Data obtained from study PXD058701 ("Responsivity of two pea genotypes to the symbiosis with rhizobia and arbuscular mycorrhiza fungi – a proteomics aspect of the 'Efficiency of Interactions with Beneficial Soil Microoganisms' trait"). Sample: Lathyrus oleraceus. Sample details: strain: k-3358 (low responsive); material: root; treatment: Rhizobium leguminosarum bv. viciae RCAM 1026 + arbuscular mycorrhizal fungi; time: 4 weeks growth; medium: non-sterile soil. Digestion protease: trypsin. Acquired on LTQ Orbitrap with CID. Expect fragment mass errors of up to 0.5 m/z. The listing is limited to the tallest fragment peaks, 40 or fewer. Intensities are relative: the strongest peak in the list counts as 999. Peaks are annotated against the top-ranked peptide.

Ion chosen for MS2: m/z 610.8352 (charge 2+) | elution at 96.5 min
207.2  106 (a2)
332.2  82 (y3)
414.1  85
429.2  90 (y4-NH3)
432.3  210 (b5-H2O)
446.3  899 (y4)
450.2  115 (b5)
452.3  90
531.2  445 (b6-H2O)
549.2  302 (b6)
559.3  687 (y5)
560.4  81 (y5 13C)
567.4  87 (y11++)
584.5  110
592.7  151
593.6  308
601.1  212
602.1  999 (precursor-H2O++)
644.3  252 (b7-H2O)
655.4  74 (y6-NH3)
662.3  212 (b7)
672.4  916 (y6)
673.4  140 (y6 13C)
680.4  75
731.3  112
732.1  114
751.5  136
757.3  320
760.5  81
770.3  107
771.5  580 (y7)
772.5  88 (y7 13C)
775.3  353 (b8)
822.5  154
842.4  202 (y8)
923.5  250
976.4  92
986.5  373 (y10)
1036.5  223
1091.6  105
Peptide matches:
1) SFGSAVILNQGK | 99%
Molecular formula: C54H89N15O17
Error: -0.2 ppm
Explained intensity: 73%
Backbone bonds with an ion: 8 of 11
Protein's organism: Pisum sativum
Observed mass: 1219.656 Da
Order taken from the database: G3-S4, Q10-K12